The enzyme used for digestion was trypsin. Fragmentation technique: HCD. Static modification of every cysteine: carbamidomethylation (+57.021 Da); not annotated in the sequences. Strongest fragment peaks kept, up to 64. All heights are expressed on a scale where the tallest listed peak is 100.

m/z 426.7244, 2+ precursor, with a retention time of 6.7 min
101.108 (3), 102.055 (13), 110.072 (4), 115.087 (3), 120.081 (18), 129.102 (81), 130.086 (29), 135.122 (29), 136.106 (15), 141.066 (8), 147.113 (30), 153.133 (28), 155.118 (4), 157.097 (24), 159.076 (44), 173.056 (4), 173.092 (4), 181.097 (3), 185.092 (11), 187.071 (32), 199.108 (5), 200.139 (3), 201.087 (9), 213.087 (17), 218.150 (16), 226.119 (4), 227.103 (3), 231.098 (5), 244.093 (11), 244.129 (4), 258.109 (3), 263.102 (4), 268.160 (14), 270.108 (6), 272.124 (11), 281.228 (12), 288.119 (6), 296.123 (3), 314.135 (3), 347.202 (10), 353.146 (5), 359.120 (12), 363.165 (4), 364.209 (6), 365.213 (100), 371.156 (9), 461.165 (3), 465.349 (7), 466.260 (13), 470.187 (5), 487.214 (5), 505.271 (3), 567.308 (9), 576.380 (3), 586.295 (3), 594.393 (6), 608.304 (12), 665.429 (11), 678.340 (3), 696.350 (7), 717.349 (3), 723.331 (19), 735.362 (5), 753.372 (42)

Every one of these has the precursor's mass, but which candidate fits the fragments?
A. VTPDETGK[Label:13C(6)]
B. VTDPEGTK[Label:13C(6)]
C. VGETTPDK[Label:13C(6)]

VGETTPDK[Label:13C(6)], listed as C. Tally of matched b and y ions: 2 for A, 2 for B and 8 for C.

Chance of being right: 99%
Marked peaks: Imm-E (102.055) | a2 (129.102) | y1-H2O (135.122) | y1-NH3 (136.106) | y1 (153.133) | b2 (157.097) | internal GE-CO (159.076) | internal TP-H2O (181.097) | internal PD-CO (185.092) | internal GE (187.071) | internal TP (199.108) | internal PD (213.087) | internal ET (231.098) | y2 (268.160) | internal GET-H2O (270.108) | internal GET (288.119) | internal TPD-H2O (296.123) | internal TPD (314.135) | y3-H2O (347.202) | y3 (365.213) | y4 (466.260) | y5 (567.308) | y6-H2O (678.340) | y6 (696.350) | y7-H2O (735.362) | y7 (753.372)